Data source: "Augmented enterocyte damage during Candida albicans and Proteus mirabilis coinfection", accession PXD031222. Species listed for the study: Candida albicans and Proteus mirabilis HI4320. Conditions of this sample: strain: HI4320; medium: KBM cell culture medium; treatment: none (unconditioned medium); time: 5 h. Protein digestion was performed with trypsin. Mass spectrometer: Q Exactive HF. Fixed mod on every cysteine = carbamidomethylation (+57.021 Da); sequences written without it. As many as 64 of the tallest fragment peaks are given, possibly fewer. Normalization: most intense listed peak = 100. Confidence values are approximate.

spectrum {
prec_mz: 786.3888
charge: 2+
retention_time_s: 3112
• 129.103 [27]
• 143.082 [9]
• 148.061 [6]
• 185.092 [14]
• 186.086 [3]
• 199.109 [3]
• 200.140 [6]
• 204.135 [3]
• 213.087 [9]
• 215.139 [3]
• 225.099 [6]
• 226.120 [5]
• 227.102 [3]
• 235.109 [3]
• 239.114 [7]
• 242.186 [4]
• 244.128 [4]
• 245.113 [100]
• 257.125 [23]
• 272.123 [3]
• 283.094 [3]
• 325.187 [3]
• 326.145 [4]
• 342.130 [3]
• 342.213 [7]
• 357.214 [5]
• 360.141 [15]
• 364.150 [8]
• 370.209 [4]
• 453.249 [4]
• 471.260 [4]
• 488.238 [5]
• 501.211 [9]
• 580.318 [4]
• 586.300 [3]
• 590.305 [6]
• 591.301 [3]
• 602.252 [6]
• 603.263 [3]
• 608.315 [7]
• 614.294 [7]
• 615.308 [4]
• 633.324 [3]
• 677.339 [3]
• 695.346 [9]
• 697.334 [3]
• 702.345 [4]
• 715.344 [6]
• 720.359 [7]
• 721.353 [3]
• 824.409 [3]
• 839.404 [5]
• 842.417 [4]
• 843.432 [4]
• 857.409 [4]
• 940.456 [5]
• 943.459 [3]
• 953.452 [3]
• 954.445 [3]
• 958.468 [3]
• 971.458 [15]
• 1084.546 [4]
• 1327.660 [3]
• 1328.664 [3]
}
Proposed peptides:
- AANITHSFEIKDPE	99%
Mods: none | Formula: C69H106N18O24 | Calculated monoisotopic mass: 1570.7627 Da | Intensity explained: 72% | Cleavages seen: 12 of 13 | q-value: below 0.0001 | Measured neutral mass: 1570.763 Da | Order taken from the database: none
Fragment matches:
- y2, 245.113
- b3, 257.125
- b9, 971.458
- y3, 360.141
- int. DP-CO, 185.092
- int. HSFE, 501.211
- b7, 695.346
- int. DP, 213.087
- b2, 143.082
- int. SFE, 364.150
- b6, 608.315
- a4, 342.213
- b3-H2O, 239.114
- b6-H2O, 590.305
- y1, 148.061
- int. HS, 225.099
- int. IKD, 357.214
- y4, 488.238
- b10, 1084.546
- b4, 370.209
- int. KD, 244.128
- a6, 580.318
- int. IK, 242.186
- int. THS, 326.145
- b5, 471.260
- b8, 842.417
- b5-H2O, 453.249
- y2-H2O, 227.102
- b8-H2O, 824.409
- b7-H2O, 677.339
- a9, 943.459
- int. AN, 186.086
- int. SF, 235.109
- b12 13C, 1328.664
- b12, 1327.660
- y3-H2O, 342.130
- int. IT, 215.139
- b9-H2O, 953.452